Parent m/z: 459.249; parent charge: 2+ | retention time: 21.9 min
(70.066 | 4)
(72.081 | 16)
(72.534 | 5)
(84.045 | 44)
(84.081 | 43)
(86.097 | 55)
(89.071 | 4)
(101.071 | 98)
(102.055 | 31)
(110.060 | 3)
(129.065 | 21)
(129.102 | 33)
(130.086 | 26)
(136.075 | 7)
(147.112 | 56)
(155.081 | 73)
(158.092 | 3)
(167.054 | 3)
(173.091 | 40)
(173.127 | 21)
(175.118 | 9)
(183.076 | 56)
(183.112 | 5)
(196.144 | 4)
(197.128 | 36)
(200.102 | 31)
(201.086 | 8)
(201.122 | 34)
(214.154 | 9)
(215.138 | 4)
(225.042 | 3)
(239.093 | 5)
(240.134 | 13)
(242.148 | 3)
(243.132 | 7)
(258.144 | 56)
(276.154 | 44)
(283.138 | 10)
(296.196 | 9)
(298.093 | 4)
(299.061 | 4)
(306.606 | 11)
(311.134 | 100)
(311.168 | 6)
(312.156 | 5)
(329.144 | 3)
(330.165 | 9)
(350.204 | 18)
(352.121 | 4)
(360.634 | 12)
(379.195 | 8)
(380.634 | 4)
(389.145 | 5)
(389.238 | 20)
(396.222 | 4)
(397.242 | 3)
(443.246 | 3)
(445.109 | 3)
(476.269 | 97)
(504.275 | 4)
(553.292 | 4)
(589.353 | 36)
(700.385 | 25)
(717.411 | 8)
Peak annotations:
E-H2O immonium	84.045
K-NH3 immonium	84.081
L/I immonium	86.097
Q immonium	101.071
a1	102.055
y1-H2O	129.102
y1-NH3	130.086
y1	147.112
a2	173.091
internal-IS-CO	173.127
b2-H2O	183.076
internal-IS-H2O	183.112
internal-AQ	200.102
b2	201.086
internal-IS	201.122
internal-QI-CO	214.154
internal-LE-CO	215.138
internal-QI	242.148
internal-LE	243.132
y2-H2O	258.144
y2	276.154
b3-H2O	311.134
internal-SLE-H2O	312.156
b3	329.144
internal-SLE	330.165
y6-H2O^2+	350.204
y3	389.238
internal-ISLE	443.246
y4	476.269
y5	589.353
y6-NH3	700.385
y6	717.411
Interpretation: EAQISLEK
Confidence: 99%
Next best: none in contention
Modifications: none
Elemental formula: C39H68N10O15
Calculated mass: 916.4866 Da
Share of listed intensity explained: 77%
Bond coverage: 6 of 7
Protein's organism: Nitrospira moscoviensis
Precursor neutral mass: 916.483 Da

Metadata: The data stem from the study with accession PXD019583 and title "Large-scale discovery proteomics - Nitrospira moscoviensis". Sampled organism(s): Nitrospira moscoviensis. The sample: run type: fraction series; strain: M-1; genome: NZ_CP011801.1; material: cells; medium: NOB mineral salts medium with nitrite; setting: membrane bioreactor, steady state; extract: soluble protein fraction, high pH reversed-phase fractionated; fraction: high pH fraction 1. Protease: trypsin. Run on Q Exactive.